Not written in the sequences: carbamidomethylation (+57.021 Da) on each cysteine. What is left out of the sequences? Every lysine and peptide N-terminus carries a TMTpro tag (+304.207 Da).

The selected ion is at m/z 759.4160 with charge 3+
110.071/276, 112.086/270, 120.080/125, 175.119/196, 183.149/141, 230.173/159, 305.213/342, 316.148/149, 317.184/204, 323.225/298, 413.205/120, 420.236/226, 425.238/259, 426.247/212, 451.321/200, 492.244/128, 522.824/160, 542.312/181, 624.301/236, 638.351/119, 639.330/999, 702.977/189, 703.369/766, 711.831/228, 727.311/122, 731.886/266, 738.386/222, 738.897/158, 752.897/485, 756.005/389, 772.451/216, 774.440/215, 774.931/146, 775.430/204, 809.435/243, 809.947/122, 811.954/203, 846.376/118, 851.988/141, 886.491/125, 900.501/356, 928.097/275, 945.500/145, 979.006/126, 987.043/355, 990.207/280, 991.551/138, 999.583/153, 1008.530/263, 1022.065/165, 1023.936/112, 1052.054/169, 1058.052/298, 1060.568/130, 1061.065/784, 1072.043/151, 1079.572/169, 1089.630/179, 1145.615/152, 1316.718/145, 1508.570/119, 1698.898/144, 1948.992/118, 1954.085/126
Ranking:
  GDRIESLSDQVLLLEER	firm
Mods: only the fixed ones
Explained intensity: 34%
Bonds covered: 8 of 16
Protein's organism: Homo sapiens
Measured neutral mass: 2275.226 Da
Explained peaks:
Imm-R-NH3: 112.086
y1: 175.119
whole tag: 305.213
internal-LSD: 316.148
b3^2: 317.184
b9^2: 639.330
b10^2: 703.369
b11^2: 752.897
y6: 772.451
b12^2: 809.435
y15^2: 900.501
b6-NH3: 945.500
b15^2: 987.043
y8: 999.583
b8-NH3: 1145.615

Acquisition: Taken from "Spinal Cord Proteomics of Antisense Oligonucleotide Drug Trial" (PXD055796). Sample organism: Homo sapiens. Sample details: run type: fraction series; material: spinal cord tissue; extract: high-pH reversed-phase peptide fraction; fraction: 55. The proteins had been digested by trypsin. Fragmentation by HCD; spectra measured on Orbitrap Astral.